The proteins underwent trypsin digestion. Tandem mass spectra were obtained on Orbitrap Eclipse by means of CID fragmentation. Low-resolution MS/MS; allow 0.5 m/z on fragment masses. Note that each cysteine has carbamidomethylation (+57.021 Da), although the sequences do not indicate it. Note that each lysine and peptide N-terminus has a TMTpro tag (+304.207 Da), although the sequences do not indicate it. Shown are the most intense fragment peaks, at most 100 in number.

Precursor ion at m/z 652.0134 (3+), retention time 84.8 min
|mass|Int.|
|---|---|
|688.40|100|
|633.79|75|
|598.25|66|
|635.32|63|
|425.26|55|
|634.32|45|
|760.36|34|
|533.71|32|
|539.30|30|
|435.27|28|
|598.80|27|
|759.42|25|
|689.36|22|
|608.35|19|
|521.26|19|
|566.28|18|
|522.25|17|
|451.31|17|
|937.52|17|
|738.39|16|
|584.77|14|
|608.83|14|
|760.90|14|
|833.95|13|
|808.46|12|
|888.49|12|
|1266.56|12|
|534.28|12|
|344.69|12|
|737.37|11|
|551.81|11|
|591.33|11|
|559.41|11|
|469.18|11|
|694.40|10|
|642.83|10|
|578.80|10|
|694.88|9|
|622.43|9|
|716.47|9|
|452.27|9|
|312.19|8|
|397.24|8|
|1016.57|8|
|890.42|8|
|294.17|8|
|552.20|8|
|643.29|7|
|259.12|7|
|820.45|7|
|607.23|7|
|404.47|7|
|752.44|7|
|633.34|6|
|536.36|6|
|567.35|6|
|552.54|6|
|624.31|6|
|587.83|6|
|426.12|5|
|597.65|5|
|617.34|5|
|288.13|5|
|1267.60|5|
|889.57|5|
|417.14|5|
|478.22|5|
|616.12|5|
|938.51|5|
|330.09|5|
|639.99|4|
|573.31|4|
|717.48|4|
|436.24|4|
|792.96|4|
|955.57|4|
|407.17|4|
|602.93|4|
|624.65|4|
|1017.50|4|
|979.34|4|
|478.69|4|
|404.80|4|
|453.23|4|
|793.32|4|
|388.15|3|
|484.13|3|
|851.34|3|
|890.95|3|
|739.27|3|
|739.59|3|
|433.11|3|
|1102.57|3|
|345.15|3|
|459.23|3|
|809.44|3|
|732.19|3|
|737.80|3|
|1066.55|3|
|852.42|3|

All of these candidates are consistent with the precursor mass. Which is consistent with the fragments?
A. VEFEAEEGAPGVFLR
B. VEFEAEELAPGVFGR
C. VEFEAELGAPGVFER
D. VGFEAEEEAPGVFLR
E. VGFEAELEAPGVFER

D (VGFEAEEEAPGVFLR).

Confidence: secure, 99%
Assigned peaks: 688.40 y6, 633.79 b9(2+), 598.25 b8(2+), 760.36 b12(2+), 533.71 b7(2+), 435.27 y3, 759.42 y7, 689.36 y6 13C, 608.35 b3, 937.52 b6, 738.39 y13-H2O(2+), 833.95 b13(2+), 808.46 b5, 888.49 y8, 1266.56 b9, 534.28 y4, 344.69 y6(2+), 737.37 b4, 591.33 y5, 890.42 b14(2+), 288.13 y2, 1267.60 b9 13C, 889.57 y8 13C, 938.51 b6 13C, 573.31 y5-H2O, 436.24 y3 13C, 809.44 b5 13C, 1066.55 b7